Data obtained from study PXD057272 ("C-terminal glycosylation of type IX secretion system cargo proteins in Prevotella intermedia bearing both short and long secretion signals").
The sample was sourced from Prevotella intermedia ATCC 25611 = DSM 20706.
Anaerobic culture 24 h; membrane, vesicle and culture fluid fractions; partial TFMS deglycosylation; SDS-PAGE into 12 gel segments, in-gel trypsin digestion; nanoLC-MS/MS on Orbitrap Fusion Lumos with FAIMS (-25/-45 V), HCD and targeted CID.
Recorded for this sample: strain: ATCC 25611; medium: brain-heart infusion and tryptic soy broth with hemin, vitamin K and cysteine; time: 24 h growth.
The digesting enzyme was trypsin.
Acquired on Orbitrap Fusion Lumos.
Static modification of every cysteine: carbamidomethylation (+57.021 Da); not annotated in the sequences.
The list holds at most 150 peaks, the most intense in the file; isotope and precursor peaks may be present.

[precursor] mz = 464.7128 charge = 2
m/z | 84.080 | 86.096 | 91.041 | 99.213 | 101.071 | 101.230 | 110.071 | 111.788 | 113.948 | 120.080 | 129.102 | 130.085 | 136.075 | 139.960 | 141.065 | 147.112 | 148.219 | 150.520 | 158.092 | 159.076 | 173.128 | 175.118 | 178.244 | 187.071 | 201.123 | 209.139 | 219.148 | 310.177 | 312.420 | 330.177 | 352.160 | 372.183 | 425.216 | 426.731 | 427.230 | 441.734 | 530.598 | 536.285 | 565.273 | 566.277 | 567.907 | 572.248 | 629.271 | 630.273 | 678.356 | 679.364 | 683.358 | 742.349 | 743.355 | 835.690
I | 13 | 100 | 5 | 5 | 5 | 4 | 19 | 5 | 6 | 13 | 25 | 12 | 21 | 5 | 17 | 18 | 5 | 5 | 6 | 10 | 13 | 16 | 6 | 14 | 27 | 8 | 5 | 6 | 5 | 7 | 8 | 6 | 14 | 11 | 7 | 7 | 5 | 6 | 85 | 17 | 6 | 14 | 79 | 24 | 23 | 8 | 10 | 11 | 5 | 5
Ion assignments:
175.118  y1 +R
425.216  y3 +SY
572.248  y4 +M[Oxidation]
629.271  y5 +G
742.349  y6 +I
187.071  b2 +AD
158.092  y1-NH3
565.273  y5-CH4SO
678.356  y6-CH4SO
159.076  a2
86.096  immonium L/I
136.075  immonium Y
566.277  y5-CH4SO 13C
630.273  y5 13C
679.364  y6-CH4SO 13C
743.355  y6 13C
Best candidate: ADIGM[Oxidation]SYR
Reliability: 99%
Modified residues: oxidation on M5; Calculated monoisotopic mass: 927.4120 Da; Error: -1.0 ppm; Bonds covered: 5 of 7; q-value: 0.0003; Order taken from the database: A1-D2, S6-Y7